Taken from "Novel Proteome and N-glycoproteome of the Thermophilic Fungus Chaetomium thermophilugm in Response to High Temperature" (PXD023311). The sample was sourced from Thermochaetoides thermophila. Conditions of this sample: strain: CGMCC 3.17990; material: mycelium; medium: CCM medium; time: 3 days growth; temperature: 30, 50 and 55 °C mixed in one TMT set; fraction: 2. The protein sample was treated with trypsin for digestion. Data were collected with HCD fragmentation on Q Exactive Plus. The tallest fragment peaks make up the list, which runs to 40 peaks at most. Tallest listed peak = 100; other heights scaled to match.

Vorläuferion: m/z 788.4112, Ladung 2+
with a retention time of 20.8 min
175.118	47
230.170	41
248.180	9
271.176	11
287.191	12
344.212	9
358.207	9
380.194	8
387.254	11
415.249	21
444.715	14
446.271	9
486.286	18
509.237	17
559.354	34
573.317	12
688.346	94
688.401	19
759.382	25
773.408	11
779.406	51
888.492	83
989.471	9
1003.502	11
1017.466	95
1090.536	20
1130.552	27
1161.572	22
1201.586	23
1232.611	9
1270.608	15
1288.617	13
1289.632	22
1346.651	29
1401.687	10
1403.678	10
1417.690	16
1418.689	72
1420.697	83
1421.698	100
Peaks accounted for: {"y1+ +R": 175.118, "y4+ +ASL": 446.271, "y5+ +I": 559.354, "y6+ +E": 688.401, "y9+ +DAE": 1003.502, "y10+ +S": 1090.536, "y11+ +A": 1161.572, "y12+ +A": 1232.611, "y13+ +G": 1289.632, "b1+ +[TMT6plex]-G": 287.191, "b2+ +G": 344.212, "b3+ +A": 415.249, "b4+ +A": 486.286, "b5+ +S": 573.317, "b6+ +D": 688.346, "b7+ +A": 759.382, "b9+ +EE": 1017.466, "b10+ +I": 1130.552, "b11+ +A": 1201.586, "b12+ +S": 1288.617, "y2-NH3+": 271.176, "y3-NH3+": 358.207, "b12-H2O+": 1270.608, "a3+": 387.254, "a9+": 989.471, "prec-H2O++": 779.406, "intact tag": 230.170}
Peptide candidates:
- [TMT6plex]-GGAASDAEEIASLR (0.99)
Modified residues: a TMT 6/10/11-plex tag on the N-terminus
Elemental formula: C62[13C]4H111N18[15N]O25
Calculated monoisotopic mass: 1574.8103 Da
Share of listed intensity explained: 60%
Bonds covered: 13 of 13
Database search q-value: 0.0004
Order not shown by the fragments: none